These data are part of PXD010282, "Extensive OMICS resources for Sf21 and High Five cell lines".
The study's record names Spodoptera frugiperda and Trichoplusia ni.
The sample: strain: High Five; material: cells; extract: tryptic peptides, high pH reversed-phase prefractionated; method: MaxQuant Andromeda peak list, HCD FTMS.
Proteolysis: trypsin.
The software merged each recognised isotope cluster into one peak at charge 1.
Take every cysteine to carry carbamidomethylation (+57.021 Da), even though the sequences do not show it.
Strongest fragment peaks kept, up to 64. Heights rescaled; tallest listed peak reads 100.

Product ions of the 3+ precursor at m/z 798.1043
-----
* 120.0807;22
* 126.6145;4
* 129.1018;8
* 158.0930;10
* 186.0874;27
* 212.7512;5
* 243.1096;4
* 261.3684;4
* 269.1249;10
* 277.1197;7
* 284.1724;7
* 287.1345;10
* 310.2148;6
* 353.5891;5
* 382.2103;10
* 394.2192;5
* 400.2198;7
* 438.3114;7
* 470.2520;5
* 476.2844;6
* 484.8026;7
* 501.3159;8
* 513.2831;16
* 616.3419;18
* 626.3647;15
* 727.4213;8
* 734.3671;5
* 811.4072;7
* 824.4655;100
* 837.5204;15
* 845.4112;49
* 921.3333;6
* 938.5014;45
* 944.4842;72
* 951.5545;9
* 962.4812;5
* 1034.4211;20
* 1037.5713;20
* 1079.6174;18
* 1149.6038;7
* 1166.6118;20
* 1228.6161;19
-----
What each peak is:
y2 +HK: 284.1724
y4 +TQ: 513.2831
y5 +L: 626.3647
y6 +T: 727.4213
y7 +P: 824.4655
y8 +N: 938.5014
y9 +V: 1037.5713
y10 +E: 1166.6118
b2 +NA: 186.0874
b3 +T: 287.1345
b4 +I: 400.2198
b8: 837.5204
b9 +N: 951.5545
b9^2: 476.2844
b10 +Q: 1079.6174
y1-H2O: 129.1018
y3-H2O: 394.2192
y10-NH3: 1149.6038
b3-H2O: 269.1249
b4-H2O: 382.2103
a2: 158.0930
int. NQ: 243.1096
int. FE: 277.1197
int. PVI: 310.2148
F immonium: 120.0807
Putative IDs: {"NATIKPVINQFEVNPTLTQHK": 0.99}
Modifications: none
Monoisotopic mass: 2391.2910 Da
Explained intensity: 63%
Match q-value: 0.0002
Taxon: Trichoplusia ni